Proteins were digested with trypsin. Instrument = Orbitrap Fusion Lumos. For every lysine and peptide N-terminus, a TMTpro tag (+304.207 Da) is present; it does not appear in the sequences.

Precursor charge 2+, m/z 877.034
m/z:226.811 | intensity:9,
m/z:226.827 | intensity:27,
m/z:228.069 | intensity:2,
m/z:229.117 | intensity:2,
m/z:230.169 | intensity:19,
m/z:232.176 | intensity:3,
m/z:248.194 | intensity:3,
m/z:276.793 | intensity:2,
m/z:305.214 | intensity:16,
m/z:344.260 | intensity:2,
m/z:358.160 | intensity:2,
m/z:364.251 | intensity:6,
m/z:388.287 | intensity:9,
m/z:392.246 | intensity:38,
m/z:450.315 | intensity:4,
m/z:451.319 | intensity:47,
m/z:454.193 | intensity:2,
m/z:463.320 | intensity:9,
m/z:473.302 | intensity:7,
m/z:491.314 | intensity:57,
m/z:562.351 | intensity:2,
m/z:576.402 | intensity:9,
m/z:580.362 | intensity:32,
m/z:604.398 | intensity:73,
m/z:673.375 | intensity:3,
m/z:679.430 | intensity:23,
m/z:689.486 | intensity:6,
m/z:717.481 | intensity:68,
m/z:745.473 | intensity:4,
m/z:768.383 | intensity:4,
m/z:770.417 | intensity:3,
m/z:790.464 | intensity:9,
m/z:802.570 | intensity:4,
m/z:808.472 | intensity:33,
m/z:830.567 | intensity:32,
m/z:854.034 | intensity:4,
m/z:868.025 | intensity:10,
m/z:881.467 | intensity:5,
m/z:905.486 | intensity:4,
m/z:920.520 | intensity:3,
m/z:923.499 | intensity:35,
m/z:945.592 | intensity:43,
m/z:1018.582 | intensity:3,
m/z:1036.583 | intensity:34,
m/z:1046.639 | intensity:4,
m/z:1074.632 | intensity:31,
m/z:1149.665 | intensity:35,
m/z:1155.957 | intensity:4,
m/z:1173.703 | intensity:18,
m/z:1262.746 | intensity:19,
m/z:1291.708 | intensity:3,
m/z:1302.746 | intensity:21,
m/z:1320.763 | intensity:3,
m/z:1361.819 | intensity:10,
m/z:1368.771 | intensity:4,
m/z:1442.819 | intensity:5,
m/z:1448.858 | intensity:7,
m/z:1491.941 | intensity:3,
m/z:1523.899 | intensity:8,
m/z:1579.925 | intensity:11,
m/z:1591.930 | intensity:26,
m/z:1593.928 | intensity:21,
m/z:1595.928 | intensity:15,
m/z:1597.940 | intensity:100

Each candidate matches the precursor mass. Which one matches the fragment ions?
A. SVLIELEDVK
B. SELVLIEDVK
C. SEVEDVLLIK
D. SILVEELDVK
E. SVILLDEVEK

(E)
Matched b and y ion counts: 10 for A, 4 for B, 4 for C, 6 for D and 18 for E.

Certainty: 0.99
Fragment matches:
229.117	int. LD
305.214	cleaved tag
358.160	int. LDE
364.251	a(1)
392.246	b(1)
451.319	y(1)
463.320	a(2)
473.302	b(2)-H2O
491.314	b(2)
562.351	y(2)-H2O
576.402	a(3)
580.362	y(2)
604.398	b(3)
679.430	y(3)
689.486	a(4)
717.481	b(4)
790.464	y(4)-H2O
802.570	a(5)
808.472	y(4)
830.567	b(5)
868.025	precursor-H2O²⁺
905.486	y(5)-H2O
923.499	y(5)
945.592	b(6)
1018.582	y(6)-H2O
1036.583	y(6)
1046.639	a(7)
1074.632	b(7)
1149.665	y(7)
1173.703	b(8)
1262.746	y(8)
1302.746	b(9)
1361.819	y(9)